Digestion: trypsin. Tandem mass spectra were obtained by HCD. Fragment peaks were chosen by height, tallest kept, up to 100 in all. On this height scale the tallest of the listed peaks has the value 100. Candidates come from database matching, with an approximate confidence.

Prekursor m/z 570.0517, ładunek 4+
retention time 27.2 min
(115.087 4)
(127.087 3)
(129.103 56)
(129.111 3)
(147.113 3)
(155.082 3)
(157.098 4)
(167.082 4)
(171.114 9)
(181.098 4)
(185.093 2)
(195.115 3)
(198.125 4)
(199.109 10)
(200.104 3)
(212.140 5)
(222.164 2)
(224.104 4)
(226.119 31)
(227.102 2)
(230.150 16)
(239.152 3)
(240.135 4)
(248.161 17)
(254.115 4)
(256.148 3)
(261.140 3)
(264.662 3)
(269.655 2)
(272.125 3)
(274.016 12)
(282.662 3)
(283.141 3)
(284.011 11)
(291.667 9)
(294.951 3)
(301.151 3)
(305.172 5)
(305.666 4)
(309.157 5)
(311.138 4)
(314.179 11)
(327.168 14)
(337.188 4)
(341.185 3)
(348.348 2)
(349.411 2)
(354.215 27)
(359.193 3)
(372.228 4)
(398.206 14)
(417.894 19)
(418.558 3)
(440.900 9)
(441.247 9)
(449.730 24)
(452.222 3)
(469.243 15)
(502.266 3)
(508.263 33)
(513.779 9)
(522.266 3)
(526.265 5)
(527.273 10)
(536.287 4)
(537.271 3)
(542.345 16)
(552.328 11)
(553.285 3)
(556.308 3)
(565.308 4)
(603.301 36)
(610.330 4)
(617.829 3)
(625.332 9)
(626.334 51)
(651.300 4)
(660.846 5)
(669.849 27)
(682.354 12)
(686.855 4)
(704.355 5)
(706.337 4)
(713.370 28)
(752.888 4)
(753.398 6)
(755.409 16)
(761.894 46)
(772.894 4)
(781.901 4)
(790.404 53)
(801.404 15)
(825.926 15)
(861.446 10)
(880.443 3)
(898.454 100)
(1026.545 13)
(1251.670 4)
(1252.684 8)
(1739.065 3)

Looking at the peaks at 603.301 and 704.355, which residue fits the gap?
The spacing comes out at 101.054. That corresponds to threonine (T), residue mass 101.048.

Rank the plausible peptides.
TKPTQAAGPSSPQKPPTPEETK
Match confidence: 99%

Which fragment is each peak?
127.087 -> int GP-CO; 129.103 -> y1-H2O; 147.113 -> y1; 155.082 -> int GP; 157.098 -> int PS-CO; 167.082 -> int PS-H2O; 171.114 -> int PT-CO; 181.098 -> int PT-H2O; 185.093 -> int PS; 195.115 -> int PP; 198.125 -> int PQ-CO; 199.109 -> int PT; 200.104 -> int QA; 212.140 -> b2-H2O; 226.119 -> int PQ; 227.102 -> int PE; 230.150 -> b2; 248.161 -> y2; 254.115 -> int PSS-H2O; 269.655 -> b5-H2O++; 272.125 -> int PSS; 283.141 -> int TQA-H2O; 301.151 -> int TQA; 305.172 -> b6-H2O++; 305.666 -> b6-NH3++; 309.157 -> int PTQ-H2O; 314.179 -> b6++; 327.168 -> int PTQ; 341.185 -> b7-NH3++; 354.215 -> int PQK; 359.193 -> y3-H2O; 398.206 -> int PTQA; 417.894 -> y11+++; 441.247 -> int SPQK; 449.730 -> y8++; 469.243 -> int PTQAA; 508.263 -> y14+++; 513.779 -> y9++; 526.265 -> int PTQAAG; 527.273 -> y15+++; 553.285 -> b12-H2O++; 556.308 -> b5; 603.301 -> y5; 610.330 -> b6-NH3; 617.829 -> y11-NH3++; 625.332 -> int PSSPQK; 626.334 -> y11++; 651.300 -> int PPTPEE; 660.846 -> y12-H2O++; 669.849 -> y12++; 704.355 -> y6; 713.370 -> y13++; 752.888 -> y14-H2O++; 755.409 -> b8; 761.894 -> y14++; 781.901 -> y15-NH3++; 790.404 -> y15++; 801.404 -> y7; 825.926 -> y16++; 861.446 -> y17++; 880.443 -> y8-H2O; 898.454 -> y8; 1026.545 -> y9; 1251.670 -> y11